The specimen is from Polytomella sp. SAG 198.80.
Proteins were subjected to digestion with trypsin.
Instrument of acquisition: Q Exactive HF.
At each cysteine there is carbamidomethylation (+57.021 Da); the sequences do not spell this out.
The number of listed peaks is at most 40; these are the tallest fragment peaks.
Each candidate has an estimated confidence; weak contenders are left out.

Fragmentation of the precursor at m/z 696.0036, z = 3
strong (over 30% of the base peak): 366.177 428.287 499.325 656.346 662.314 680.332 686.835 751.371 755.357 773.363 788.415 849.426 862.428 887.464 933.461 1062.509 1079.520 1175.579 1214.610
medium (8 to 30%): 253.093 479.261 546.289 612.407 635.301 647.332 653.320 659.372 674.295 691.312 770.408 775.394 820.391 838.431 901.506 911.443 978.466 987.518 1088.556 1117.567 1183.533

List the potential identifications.
DHIISNASCTTNCLAPLAK
Chance of being right: 99%

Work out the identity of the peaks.
y4 at 428.287; b7 at 751.371; b3 at 366.177; b6 at 680.332; y5 at 499.325; y9 at 987.518; b8-H2O at 820.391; b4 at 479.261; y6 at 612.407; b2 at 253.093